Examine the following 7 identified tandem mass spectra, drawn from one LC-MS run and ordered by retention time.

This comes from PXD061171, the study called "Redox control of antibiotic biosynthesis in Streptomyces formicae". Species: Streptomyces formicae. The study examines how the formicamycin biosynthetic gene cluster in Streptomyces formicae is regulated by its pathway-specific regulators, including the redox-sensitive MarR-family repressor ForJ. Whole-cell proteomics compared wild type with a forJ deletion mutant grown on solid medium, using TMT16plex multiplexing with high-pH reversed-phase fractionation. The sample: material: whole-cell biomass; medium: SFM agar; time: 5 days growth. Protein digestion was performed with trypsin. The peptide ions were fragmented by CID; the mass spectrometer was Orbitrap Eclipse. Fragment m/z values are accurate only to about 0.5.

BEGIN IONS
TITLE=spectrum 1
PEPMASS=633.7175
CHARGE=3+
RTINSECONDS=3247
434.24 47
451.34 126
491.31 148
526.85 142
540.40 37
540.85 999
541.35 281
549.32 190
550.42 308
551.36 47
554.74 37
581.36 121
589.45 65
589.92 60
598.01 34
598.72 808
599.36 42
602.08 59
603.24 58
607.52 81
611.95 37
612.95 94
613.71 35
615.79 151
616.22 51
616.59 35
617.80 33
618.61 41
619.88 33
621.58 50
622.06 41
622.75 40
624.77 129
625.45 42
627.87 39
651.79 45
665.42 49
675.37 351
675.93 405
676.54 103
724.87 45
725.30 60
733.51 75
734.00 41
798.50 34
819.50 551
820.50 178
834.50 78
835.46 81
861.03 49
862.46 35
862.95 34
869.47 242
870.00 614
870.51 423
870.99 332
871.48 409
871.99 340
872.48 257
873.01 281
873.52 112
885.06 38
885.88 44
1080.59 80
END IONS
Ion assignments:
y1 451.34
y2 550.42
y3 665.42
y5 819.50
y8^2+ 733.51
b1 434.24
b2 549.32
b3^2+ 491.31
b4 1080.59
b4^2+ 540.85
b5^2+ 589.45
b7^2+ 675.37
y2 13C 551.36
y5 13C 820.50
Likeliest peptide: (+304.21)-EDK(+304.21)VPGDVK(+304.21)
Confidence: 99%
Mods: a TMTpro tag on the N-terminus, a TMTpro tag on K3 and a TMTpro tag on K9; Molecular formula: C66[13C]21H146N14[15N]6O25; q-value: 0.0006; Taxon: Streptomyces formicae

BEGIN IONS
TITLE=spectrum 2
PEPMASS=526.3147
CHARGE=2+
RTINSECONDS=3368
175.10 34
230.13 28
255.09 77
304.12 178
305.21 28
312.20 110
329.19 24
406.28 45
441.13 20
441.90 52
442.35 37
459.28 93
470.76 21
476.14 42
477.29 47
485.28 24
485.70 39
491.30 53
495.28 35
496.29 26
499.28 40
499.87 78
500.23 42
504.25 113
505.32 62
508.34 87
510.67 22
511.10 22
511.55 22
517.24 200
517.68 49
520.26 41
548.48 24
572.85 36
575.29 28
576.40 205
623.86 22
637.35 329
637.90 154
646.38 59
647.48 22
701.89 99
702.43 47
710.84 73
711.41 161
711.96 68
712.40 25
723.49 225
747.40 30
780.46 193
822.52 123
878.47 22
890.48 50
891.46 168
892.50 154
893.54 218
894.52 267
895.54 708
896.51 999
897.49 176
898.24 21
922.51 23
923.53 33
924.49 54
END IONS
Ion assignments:
y1 175.10
y3 329.19
y4 476.14
y5 575.29
y6 646.38
b1 406.28
b2 477.29
b3 576.40
b4 723.49
b5 780.46
y2-NH3 255.09
y3-NH3 312.20
a3 548.48
b2-H2O or y4-NH3 459.28
parent-H2O^2+ 517.24
y6 13C 647.48
Likeliest peptide: (+304.21)-TAVFGPR
Confidence: 99%
Mods: a TMTpro tag on the N-terminus; Molecular formula: C42[13C]7H79N11[15N]2O12; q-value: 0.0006; Taxon: Streptomyces formicae

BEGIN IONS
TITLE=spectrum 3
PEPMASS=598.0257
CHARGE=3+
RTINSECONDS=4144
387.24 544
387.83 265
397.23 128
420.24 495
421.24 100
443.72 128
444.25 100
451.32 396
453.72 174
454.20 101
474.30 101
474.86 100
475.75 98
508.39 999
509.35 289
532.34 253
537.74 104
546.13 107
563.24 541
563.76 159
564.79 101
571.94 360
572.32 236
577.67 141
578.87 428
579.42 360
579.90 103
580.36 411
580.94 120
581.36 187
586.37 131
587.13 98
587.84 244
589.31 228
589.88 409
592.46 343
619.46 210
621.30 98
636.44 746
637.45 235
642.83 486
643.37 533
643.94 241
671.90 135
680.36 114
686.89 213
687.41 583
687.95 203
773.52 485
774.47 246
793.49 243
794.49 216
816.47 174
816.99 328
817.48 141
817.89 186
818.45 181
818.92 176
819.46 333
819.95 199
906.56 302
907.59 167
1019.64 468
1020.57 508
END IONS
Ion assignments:
y1 451.32
y2 508.39
y3 636.44
y4 773.52
y4^2+ 387.24
y5^2+ 443.72
y9^2+ 687.41
b1 420.24
b3 680.36
b4 793.49
b5 906.56
b5^2+ 453.72
b6 1019.64
b7^2+ 578.87
b8^2+ 642.83
b1 13C 421.24
y2 13C 509.35
y3 13C 637.45
y4 13C 774.47
b5 13C 907.59
Likeliest peptide: (+304.21)-DPYILIHQGK(+304.21)
Confidence: 99%
Mods: a TMTpro tag on the N-terminus and a TMTpro tag on K10; Molecular formula: C71[13C]14H136N16[15N]4O21; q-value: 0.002

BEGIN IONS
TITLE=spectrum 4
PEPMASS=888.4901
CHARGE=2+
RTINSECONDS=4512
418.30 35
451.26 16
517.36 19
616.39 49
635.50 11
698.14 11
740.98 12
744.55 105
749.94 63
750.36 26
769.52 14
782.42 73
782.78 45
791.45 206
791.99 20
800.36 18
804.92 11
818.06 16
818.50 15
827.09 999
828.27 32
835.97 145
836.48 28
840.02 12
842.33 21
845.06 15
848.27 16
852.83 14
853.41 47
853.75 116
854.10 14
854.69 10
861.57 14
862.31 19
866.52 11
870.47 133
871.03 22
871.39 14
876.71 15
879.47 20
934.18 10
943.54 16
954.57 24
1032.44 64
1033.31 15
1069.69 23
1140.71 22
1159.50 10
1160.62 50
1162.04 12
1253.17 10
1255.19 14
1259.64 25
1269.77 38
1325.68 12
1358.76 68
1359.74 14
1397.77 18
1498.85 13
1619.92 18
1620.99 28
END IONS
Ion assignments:
y10 1032.44
y11 1160.62
y12 1259.64
y13 1358.76
b1 418.30
b3 616.39
b4 744.55
b6 954.57
b7 1069.69
b8 1140.71
b9 1269.77
b10 1397.77
b11 1498.85
parent-H2O^2+ 879.47
y10 13C 1033.31
y13 13C 1359.74
Likeliest peptide: (+304.21)-IVVQPLDAEQTTAS
Confidence: 90%
Mods: a TMTpro tag on the N-terminus; Molecular formula: C71[13C]7H131N17[15N]2O27; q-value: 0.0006; Taxon: Streptomyces formicae

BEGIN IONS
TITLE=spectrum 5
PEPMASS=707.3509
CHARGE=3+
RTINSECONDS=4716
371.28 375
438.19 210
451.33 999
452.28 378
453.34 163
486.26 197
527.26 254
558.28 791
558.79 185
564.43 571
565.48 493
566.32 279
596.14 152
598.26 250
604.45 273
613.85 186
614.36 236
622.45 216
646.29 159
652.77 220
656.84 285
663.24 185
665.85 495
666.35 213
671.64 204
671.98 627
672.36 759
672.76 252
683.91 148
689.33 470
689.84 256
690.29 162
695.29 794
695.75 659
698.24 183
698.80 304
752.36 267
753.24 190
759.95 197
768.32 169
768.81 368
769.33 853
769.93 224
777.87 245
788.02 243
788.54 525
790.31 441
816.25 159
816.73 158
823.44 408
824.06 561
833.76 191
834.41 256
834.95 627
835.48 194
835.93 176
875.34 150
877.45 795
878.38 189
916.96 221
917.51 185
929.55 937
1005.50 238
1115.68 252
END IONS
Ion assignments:
y3 371.28
y4 486.26
y5 646.29
y7 790.31
y8 877.45
y9 1005.50
y11^2+ 652.77
y14^2+ 816.73
b3 604.45
b6 929.55
b7 1115.68
b8^2+ 622.45
b9^2+ 665.85
b13^2+ 875.34
b9-H2O^2+ 656.84
y8 13C 878.38
Likeliest peptide: (+304.21)-ALDPDLWQSSGC(+57.02)DPVR
Confidence: 90%
Mods: a TMTpro tag on the N-terminus and carbamidomethylation on C12; Molecular formula: C85[13C]7H143N23[15N]2O30S; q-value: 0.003; Taxon: Streptomyces formicae

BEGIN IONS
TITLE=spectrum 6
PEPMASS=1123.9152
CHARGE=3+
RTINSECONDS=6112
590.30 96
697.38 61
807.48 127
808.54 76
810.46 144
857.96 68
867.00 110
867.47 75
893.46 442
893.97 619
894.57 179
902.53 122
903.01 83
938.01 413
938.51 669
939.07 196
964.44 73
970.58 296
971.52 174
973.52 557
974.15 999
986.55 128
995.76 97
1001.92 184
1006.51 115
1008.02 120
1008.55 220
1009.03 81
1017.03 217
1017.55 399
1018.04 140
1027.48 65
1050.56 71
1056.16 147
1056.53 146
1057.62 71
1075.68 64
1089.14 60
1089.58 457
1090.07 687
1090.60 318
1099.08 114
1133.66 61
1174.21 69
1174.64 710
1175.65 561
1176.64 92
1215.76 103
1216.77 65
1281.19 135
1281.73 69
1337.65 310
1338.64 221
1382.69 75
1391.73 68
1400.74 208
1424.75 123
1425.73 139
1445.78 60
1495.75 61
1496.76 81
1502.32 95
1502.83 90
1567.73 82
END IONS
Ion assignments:
y6 697.38
y7 810.46
y9 1006.51
y11 1174.64
y12 1337.65
y13 1424.75
y14 1495.75
b7 1017.55
b9 1215.76
b11 1445.78
b15^2+ 902.53
b16^2+ 938.01
b17^2+ 973.52
b18^2+ 1017.03
b15-H2O^2+ 893.46
b17-H2O^2+ 964.44
b18-H2O^2+ 1008.02
b19-H2O^2+ 1089.58
a3 590.30
y11 13C 1175.65
b9 13C 1216.77
y12 13C 1338.64
Likeliest peptide: (+304.21)-VVDITGQVVTEDATAAASYPAPVITDIYGE
Confidence: 90%
Mods: a TMTpro tag on the N-terminus; Molecular formula: C144[13C]7H238N32[15N]2O52; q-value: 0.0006; Taxon: Streptomyces formicae

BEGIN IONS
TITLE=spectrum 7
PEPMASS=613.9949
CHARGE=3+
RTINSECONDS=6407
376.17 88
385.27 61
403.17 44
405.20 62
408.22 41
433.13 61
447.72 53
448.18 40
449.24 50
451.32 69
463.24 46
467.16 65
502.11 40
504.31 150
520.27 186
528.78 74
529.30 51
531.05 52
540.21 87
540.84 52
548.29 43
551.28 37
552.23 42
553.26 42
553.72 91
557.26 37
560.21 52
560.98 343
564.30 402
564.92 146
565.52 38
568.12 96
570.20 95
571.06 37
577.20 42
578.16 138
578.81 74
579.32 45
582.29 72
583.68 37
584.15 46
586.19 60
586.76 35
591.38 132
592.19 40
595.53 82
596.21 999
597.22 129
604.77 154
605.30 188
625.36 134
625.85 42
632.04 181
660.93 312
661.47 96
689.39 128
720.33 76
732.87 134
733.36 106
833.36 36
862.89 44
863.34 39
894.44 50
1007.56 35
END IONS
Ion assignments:
y3 376.17
y4 463.24
y5 520.27
y6 591.38
y7 720.33
y8 833.36
b5 894.44
b6 1007.56
b6^2+ 504.31
b7^2+ 560.98
b8^2+ 625.36
b9^2+ 660.93
b10^2+ 689.39
b11^2+ 732.87
y6 13C 592.19
Likeliest peptide: (+304.21)-DVFVEIIEAGSPYP
Confidence: 90%
Mods: a TMTpro tag on the N-terminus; Molecular formula: C80[13C]7H131N15[15N]2O26; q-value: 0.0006; Taxon: Streptomyces formicae